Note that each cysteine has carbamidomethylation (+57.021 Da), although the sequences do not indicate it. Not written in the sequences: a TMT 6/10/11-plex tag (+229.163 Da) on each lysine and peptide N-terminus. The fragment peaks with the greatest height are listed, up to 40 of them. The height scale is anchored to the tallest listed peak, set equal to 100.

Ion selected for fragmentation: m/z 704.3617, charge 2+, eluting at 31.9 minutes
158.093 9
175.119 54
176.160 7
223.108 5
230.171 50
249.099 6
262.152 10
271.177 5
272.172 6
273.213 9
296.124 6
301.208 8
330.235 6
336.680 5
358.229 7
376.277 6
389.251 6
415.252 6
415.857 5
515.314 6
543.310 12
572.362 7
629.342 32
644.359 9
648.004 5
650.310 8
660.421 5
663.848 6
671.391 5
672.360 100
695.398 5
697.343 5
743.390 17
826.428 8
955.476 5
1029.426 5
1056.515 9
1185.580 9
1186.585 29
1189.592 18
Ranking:
1) ANQEAM(ox)ETLR - high
Modifications: oxidation on M6; Formula: C54[13C]4H99N16[15N]O21S; Calculated monoisotopic mass: 1406.7027 Da; Share of listed intensity explained: 60%; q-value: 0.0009; Species: Mus musculus
Fragment ions: y1-17 = 158.093; y1 = 175.119; intact tag = 230.171; y2-17 = 271.177; a1 = 273.213; b1 = 301.208; y3 = 389.251; b2 = 415.252; a3 = 515.314; b3 = 543.310; a4 = 644.359; b4 = 672.360; b5 = 743.390; b6-64 = 826.428; b7-64 = 955.476; b8-64 = 1056.515

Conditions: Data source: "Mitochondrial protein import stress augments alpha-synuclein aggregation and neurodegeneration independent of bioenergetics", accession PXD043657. The sample derives from Mus musculus. Experimental condition: material: spinal cord, Triton X-100 insoluble fraction; extract: 0.5% Triton X-100 insoluble fraction. The digest was prepared with trypsin. Source instrument: Orbitrap Fusion Lumos.